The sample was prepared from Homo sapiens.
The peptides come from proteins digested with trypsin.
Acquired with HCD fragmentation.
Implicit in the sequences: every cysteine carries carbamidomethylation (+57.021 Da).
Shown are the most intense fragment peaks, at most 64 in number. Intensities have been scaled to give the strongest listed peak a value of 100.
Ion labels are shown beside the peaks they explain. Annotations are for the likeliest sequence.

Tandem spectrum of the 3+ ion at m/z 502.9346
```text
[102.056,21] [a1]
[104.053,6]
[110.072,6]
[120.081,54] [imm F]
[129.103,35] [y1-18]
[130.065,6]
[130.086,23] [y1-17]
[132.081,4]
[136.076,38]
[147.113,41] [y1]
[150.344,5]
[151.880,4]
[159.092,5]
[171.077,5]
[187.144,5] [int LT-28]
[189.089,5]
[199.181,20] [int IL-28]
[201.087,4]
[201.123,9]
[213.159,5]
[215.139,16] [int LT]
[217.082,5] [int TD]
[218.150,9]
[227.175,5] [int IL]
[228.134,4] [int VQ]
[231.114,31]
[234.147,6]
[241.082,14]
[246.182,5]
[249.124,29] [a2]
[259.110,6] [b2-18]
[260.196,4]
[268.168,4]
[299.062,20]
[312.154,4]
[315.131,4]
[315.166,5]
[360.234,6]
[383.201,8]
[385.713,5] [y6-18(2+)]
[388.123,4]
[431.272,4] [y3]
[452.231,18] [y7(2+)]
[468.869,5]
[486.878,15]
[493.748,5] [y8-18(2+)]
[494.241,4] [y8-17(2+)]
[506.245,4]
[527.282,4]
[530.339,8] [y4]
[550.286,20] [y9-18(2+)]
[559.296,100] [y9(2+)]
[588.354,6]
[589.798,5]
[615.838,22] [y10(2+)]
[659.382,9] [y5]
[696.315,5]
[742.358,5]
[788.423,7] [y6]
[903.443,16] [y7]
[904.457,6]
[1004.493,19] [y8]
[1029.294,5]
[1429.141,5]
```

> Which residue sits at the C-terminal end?
Lysine (K)

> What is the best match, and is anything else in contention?
#1 EFILTDEEVQRK | confident

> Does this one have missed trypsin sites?
Total missed: 1 (after R11).

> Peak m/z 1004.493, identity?
Peak at m/z 1004.493, assigned y8: the last 8 residues (TDEEVQRK), charge 1+.